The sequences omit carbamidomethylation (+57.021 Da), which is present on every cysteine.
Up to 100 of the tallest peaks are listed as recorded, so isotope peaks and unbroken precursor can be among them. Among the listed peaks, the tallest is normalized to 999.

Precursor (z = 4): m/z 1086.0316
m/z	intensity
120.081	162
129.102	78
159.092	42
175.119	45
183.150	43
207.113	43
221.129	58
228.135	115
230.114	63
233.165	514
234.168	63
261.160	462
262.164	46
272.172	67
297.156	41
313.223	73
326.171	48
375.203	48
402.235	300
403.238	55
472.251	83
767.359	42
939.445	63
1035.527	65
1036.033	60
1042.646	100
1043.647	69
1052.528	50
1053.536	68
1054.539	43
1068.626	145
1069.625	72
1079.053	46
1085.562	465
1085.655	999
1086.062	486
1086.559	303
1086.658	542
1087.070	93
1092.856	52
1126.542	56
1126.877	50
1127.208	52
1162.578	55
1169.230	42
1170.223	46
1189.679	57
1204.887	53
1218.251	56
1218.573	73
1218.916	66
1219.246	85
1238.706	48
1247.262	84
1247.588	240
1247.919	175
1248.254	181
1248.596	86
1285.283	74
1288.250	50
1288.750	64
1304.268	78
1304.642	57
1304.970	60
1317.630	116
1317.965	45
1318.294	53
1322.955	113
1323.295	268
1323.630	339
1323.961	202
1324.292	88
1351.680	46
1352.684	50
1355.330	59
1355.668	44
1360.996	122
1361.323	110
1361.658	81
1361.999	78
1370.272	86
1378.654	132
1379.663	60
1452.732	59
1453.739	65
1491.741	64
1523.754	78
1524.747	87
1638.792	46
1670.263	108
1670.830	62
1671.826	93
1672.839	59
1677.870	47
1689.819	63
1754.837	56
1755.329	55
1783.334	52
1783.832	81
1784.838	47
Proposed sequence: LFIGGLSFETTEESLRNYYEQWGKLTDCVVMRDPASK isolated at M+1 (highly likely)
Modified residues: only the fixed ones
Protein: Heterogeneous nuclear ribonucleoproteins A2/B1 (HNRNPA2B1, P22626)
Position in protein: 23-59
Species: Homo sapiens
Precursor neutral mass: 4340.097 Da (M+1 peak)
Stretches of unproven order: L1-F2, G4-L6, E9-K24, T26-D27, C28-D33, P34-K37
Fragment annotation:
233.165	a2+
261.160	b2+
1323.630	y34+++ 2nd isotope
402.235	y4+
1323.295	y34+++ isotope
1247.588	y31+++ isotope
1323.961	y34+++ 3rd isotope
1248.254	y31+++ 3rd isotope
1247.919	y31+++ 2nd isotope
120.081	immonium F
1378.654	y12+
228.135	IGG internal
1322.955	y34+++
1247.262	y31+++
129.102	y1-H2O+
1523.754	b26-NH3++
1491.741	y13+
234.168	a2+ isotope
1379.663	y12+ isotope
1218.251	y30+++
1162.578	y10+
403.238	y4+ isotope
375.203	FIGG internal
262.164	b2+ isotope
159.092	immonium W
1169.230	y29+++
Apparently also in the isolation window: TQGNVFATDAILATLMSCTR [z=2] - y1+ 175.119, b2+ 230.114, y6+ 767.359, y8+ 939.445, y9+ 1052.528, y12+ 1351.680, y13+ 1452.732, y15+ 1670.830

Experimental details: The biological source of the sample is Homo sapiens. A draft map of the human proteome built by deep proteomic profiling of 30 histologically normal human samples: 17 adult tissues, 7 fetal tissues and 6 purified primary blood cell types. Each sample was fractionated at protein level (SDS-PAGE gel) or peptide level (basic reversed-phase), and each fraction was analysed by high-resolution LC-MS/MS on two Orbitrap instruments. Experimental condition: clinical group: histologically normal; time: fetal; material: ovary; extract: basic reversed-phase peptide fractionation; method: basic reversed-phase fractionation, LTQ Orbitrap Elite; fraction: 03. The protein sample was treated with trypsin for digestion. How were the ions fragmented? By HCD.